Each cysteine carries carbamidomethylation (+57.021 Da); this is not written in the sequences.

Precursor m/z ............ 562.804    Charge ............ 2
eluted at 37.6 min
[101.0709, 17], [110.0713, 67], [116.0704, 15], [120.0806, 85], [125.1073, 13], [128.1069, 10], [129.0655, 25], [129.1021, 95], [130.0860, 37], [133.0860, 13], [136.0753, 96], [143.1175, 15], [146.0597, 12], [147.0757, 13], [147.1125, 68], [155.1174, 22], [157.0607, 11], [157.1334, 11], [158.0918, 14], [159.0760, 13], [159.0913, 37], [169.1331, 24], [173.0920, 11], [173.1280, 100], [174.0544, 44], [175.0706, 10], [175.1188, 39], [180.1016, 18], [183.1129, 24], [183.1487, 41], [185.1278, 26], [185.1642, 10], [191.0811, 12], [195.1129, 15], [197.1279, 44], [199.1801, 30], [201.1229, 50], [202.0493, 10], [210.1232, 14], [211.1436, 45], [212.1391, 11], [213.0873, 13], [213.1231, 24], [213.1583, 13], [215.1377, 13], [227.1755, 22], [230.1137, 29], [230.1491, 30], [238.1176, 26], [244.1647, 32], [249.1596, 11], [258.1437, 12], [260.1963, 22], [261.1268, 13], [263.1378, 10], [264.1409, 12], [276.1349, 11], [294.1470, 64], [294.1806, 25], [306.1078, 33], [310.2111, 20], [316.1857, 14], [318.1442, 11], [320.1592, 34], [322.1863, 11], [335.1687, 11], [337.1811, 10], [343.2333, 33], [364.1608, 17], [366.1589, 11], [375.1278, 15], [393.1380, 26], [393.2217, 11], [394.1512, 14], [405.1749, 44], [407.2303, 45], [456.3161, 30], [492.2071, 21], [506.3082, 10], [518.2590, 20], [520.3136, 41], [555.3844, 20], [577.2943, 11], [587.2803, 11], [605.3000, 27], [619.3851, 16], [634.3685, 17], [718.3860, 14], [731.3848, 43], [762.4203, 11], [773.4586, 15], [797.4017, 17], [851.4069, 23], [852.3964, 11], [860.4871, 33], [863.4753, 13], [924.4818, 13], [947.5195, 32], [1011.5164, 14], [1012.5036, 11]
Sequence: LSSW(+31.99)VLLM(+15.99)K
Match confidence: very likely, 85%
Formula: C51H85N11O15S
Calculated mass: 1123.5947 Da
Intensity explained: 40%
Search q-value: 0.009
Source protein: Alpha-1-antitrypsin (SERPINA1, P01009)
Protein positions: 259-267
Taxon: Homo sapiens
Observed mass: 1123.593 Da
Order not fixed by the main ion series: S3-W4
Peak identities:
173.1280 a2
129.1021 y1-H2O
147.1125 y1
294.1470 y2
201.1229 b2
407.2303 y3
405.1749 internal SW(+31.99)V
520.3136 y4
130.0860 y1-NH3
159.0913 W immonium
343.2333 y3-CH4SO
860.4871 y7-CH4SO
947.5195 y8-CH4SO
456.3161 y4-CH4SO
230.1491 y2-CH4SO
605.3000 b5
393.1380 internal SSW(+31.99)
183.1129 b2-H2O
492.2071 internal SSW(+31.99)V
518.2590 internal SW(+31.99)VL
555.3844 y5-CH4SO
619.3851 y5
375.1278 internal SSW(+31.99)-H2O
773.4586 y6-CH4SO
1011.5164 y8
718.3860 b6
924.4818 y7
276.1349 y2-H2O
577.2943 a5
587.2803 b5-H2O

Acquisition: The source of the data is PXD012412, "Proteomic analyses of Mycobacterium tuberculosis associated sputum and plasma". The study's record names Mycobacterium tuberculosis and Homo sapiens. Sample conditions: material: blood plasma; extract: FASP tryptic digest. For digestion, trypsin was used. Mass spectrometer Q Exactive, fragmentation HCD.